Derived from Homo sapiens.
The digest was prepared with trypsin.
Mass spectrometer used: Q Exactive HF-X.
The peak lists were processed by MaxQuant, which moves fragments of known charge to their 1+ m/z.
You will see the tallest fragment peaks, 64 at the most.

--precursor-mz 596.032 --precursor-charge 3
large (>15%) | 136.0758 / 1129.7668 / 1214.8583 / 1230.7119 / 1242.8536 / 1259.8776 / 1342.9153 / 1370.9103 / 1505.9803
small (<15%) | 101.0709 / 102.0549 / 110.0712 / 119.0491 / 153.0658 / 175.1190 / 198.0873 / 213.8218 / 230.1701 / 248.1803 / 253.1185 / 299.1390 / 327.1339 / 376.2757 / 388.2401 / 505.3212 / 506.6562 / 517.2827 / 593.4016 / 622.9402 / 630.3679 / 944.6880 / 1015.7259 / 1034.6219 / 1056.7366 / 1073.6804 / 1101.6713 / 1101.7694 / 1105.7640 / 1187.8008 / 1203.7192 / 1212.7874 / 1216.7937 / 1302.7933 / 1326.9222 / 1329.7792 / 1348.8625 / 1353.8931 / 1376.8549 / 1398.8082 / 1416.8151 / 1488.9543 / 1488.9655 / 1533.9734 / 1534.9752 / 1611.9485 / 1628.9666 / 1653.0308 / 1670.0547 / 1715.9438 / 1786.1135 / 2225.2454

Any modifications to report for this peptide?
Yes. The peptide carries the following: a TMT 6/10/11-plex tag on the N-terminus, a TMT 6/10/11-plex tag on K1 and a TMT 6/10/11-plex tag on K2.

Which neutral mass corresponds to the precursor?
1785.074 Da, found by subtracting 1.00728 from the m/z and multiplying the difference by 3.

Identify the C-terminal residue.
A, alanine.

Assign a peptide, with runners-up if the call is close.
#1 (tmt)-K(tmt)K(tmt)ANLQYYA, 98%

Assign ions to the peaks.
253.1185 y2 +YA
944.6880 b2 +(tmt)-K(tmt)K(tmt)
1015.7259 b3 +A
1129.7668 b4 +N
1242.8536 b5 +L
1370.9103 b6 +Q
1533.9734 b7 +Y
1353.8931 b6-NH3
1101.7694 a4
1214.8583 a5
1342.9153 a6
1505.9803 a7
299.1390 int YY-CO
327.1339 int YY
101.0709 Imm-Q
136.0758 Imm-Y
230.1701 intact tag
1534.9752 b7 isotope

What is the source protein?
26S proteasome regulatory subunit 6A (PSMC3, P17980), residues 431 to 439.